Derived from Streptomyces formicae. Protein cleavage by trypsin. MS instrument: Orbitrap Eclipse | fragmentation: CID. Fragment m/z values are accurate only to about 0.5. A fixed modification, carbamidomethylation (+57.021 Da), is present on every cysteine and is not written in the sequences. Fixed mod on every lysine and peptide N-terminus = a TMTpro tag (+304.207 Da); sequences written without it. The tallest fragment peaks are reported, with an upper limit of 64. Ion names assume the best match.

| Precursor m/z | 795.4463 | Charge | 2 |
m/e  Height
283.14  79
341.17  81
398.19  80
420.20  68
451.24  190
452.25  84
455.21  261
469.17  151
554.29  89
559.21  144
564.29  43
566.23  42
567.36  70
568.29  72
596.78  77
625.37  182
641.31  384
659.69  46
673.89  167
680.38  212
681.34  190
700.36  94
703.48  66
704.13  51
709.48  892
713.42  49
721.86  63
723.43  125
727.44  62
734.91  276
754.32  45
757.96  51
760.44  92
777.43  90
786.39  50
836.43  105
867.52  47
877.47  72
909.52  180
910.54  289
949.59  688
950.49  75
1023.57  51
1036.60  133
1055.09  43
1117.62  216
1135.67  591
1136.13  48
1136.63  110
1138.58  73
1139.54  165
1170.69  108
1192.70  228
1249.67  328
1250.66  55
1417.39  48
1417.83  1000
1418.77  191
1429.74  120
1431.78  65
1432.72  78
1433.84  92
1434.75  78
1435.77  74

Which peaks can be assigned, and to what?
341.17 y4, 398.19 y5 +G, 455.21 y6 +G, 554.29 y7 +V, 641.31 y8 +S, 754.32 y9 +I, 867.52 y10 +L, 1023.57 y12 +GV, 1138.58 y13 +D, 452.25 b1 +F, 567.36 b2 +D, 723.43 b4 +GV, 836.43 b5 +L, 949.59 b6 +I, 1036.60 b7 +S, 1135.67 b8 +V, 1192.70 b9 +G, 1249.67 b10 +G, 1417.83 b12 +PA, 1117.62 b8-H2O, 786.39 prec-H2O^2, 950.49 b6+i, 1250.66 b10+i, 1418.77 b12+i

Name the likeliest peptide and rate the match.
FDGVLISVGGPAPG 0.99